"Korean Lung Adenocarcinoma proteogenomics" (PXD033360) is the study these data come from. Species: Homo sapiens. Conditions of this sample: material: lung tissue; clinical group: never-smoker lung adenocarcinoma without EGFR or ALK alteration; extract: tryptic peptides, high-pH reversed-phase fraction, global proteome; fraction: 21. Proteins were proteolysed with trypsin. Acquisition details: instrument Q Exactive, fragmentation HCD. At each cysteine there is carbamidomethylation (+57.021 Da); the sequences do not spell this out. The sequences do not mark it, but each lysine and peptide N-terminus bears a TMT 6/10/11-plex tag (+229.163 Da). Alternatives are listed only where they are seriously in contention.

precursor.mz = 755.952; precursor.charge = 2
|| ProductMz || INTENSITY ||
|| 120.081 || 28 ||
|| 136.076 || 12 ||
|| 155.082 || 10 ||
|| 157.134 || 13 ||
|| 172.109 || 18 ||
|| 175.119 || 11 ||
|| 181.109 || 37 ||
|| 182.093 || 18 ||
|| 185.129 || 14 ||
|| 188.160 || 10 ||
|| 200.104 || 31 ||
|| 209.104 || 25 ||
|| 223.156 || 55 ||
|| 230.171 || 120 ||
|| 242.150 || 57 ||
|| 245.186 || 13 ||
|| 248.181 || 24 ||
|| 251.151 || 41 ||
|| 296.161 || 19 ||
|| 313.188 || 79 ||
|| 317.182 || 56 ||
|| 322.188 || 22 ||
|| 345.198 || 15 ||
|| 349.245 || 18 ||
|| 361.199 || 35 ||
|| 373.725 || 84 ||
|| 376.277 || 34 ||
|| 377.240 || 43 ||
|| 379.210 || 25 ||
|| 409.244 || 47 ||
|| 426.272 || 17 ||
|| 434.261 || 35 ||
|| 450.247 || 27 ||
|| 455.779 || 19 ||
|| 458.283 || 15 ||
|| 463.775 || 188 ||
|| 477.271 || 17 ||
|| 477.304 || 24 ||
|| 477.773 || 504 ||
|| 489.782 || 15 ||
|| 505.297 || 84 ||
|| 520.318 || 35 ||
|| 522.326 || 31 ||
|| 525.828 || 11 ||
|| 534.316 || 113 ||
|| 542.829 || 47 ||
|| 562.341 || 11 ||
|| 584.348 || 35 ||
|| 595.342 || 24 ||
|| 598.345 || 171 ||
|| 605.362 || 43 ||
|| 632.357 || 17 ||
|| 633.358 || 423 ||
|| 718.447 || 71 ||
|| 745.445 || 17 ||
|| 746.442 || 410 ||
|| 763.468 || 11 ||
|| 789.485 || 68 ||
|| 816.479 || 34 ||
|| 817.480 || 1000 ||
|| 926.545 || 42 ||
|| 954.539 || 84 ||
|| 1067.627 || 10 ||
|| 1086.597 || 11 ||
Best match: FGAQLAHIQALI - 99%
Molecular formula: C68[13C]4H116N17[15N]O17; Monoisotopic mass: 1509.8870 Da; Share of listed intensity explained: 80%; Cleavages seen: 10 of 11; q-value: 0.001; Residues whose order the peaks leave open: none
Ions assigned: 245.186 [y2], 377.240 [b1], 434.261 [b2], 505.297 [b3], 633.358 [b4], 746.442 [b5], 817.480 [b6], 954.539 [b7], 477.773 [b7++], 1067.627 [b8], 534.316 [b8++], 598.345 [b9++], 426.272 [y4-H2O], 349.245 [a1], 477.304 [a3], 605.362 [a4], 718.447 [a5], 789.485 [a6], 926.545 [a7], 157.134 [internal-LA-CO], 172.109 [internal-AQ-CO], 181.109 [internal-AH-CO], 185.129 [internal-LA], 200.104 [internal-AQ], 209.104 [internal-AH], 223.156 [internal-HI-CO], 242.150 [internal-QL], 251.151 [internal-HI], 313.188 [internal-AQL], 322.188 [internal-LAH], 379.210 [internal-HIQ], 450.247 [internal-QLAH], 120.081 [imm. F], 230.171 [tag ion]